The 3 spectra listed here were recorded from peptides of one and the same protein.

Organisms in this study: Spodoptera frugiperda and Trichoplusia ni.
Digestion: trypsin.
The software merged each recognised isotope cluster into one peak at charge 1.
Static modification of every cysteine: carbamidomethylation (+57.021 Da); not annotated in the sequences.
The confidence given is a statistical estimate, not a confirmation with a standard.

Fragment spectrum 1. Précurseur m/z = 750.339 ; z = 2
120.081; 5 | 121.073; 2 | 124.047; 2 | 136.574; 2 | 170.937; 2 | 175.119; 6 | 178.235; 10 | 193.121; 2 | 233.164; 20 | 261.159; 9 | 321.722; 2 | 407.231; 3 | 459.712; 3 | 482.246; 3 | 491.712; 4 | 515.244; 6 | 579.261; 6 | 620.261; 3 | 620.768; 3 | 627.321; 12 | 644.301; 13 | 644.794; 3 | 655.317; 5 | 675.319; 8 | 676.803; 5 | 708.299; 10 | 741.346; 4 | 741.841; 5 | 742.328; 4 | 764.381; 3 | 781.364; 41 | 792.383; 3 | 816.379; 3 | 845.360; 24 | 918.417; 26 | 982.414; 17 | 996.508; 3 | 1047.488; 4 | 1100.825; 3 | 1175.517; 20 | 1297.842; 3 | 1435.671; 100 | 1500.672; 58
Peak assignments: y1 +R = 175.119, y4 +QM[+15.9949]E = 579.261, y5 +E = 708.299, y6 +H = 845.360, y7 +H = 982.414, y7²⁺ = 491.712, y9²⁺ +EQ = 620.261, y10²⁺ +L = 676.803, b2 +FL = 261.159, b5 +EQH = 655.317, b6 +H = 792.383, y5-CH4SO = 644.301, y7-CH4SO = 918.417, y7-CH4SO²⁺ = 459.712, y9-CH4SO = 1175.517, a2 = 233.164, a5 = 627.321, a6 = 764.381, F immonium = 120.081
Proposed sequence: FLEQHHEQM[+15.9949]ER
ID confidence: confident

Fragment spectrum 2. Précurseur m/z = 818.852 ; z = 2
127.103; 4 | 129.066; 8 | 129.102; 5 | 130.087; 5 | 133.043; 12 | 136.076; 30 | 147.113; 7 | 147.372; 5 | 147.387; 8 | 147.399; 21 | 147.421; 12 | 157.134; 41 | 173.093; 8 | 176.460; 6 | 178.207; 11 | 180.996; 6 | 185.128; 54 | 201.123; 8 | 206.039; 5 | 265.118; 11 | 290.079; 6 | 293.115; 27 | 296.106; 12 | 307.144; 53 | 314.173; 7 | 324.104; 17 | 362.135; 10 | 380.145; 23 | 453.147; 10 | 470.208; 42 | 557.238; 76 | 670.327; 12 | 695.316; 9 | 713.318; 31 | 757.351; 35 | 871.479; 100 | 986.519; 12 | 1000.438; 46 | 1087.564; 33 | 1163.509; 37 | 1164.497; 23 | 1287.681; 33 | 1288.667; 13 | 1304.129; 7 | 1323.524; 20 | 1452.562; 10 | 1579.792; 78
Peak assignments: y1 +K = 147.113, y2 +C = 307.144, y3 +Y = 470.208, y4 +S = 557.238, y5 +L = 670.327, y6 +S = 757.351, y8 +EN = 1000.438, y9 +Y = 1163.509, y10 +C = 1323.524, y11 +E = 1452.562, b2 +LA = 185.128, b3 +E = 314.173, y1-H2O = 129.102, y1-NH3 = 130.087, a2 = 157.134, int SL = 201.123, int YE-CO = 265.118, int EC = 290.079, int YE = 293.115, int CY-CO = 296.106, int CY = 324.104, int ECY = 453.147, C(cam) immonium = 133.043, Y immonium = 136.076
Proposed sequence: LAECYENSLSYCK
ID confidence: confident

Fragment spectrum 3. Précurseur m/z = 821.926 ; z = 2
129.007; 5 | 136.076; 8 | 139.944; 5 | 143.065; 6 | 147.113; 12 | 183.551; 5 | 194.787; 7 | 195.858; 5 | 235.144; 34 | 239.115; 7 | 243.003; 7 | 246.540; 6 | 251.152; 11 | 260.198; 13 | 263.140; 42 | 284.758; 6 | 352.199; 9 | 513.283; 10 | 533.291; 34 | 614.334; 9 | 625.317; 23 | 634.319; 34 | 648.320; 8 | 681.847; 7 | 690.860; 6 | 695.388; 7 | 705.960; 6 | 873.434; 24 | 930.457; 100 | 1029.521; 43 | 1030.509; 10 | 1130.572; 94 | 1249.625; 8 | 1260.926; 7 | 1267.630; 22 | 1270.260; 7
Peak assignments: y1 +K = 147.113, y2 +I = 260.198, y5 +GSE = 533.291, y6 +D = 648.320, y8 +PQ = 873.434, y9 +G = 930.457, y10 +V = 1029.521, y11 +T = 1130.572, y12 +H = 1267.630, y12²⁺ = 634.319, y13²⁺ +I = 690.860, b2 +YV = 263.140, b4 +IH = 513.283, b5 +T = 614.334, y12-H2O = 1249.625, y12-H2O²⁺ = 625.317, b6-H2O = 695.388, a2 = 235.144, int HT = 239.115, int IH = 251.152, int IHT = 352.199, Y immonium = 136.076
Proposed sequence: YVIHTVGPQDGSEIK
ID confidence: confident

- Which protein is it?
  Uncharacterized protein LOC113505106 (LOC113505106, A0A7E5WT14, Trichoplusia ni).

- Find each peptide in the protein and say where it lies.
  YVIHTVGPQDGSEIK (182-196), LAECYENSLSYCK (197-209), FLEQHHEQMER (244-254).

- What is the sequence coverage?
  Coverage = 39/291 residues = 13%.